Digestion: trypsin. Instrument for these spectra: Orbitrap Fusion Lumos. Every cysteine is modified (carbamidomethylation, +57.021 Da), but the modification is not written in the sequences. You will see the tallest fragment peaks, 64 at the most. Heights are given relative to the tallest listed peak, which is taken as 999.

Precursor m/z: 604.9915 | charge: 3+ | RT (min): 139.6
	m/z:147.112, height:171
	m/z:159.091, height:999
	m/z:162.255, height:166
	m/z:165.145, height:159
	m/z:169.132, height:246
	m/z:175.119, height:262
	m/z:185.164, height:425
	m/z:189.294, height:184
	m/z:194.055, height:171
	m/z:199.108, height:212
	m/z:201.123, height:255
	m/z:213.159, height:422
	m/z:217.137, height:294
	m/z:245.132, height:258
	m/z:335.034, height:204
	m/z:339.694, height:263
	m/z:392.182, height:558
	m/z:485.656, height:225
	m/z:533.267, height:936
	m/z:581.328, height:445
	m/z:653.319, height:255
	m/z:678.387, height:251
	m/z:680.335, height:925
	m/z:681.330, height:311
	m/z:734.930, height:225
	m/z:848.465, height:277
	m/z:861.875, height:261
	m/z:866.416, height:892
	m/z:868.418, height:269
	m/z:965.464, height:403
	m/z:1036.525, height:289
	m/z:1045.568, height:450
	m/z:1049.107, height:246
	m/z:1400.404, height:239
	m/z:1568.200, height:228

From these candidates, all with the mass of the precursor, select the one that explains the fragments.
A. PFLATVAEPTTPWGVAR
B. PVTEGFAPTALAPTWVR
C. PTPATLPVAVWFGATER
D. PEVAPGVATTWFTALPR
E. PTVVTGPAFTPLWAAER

(C)
Matches (b and y ions) = 2 for A, 1 for B, 8 for C, 1 for D and 2 for E.

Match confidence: very high
Peak identities: y1 +R at 175.12, y5 at 533.27, y6 +F at 680.34, y7 +W at 866.42, y9 +AV at 1036.53, b2 +PT at 199.11, b6 at 581.33, b7 +P at 678.39, imm(W) at 159.09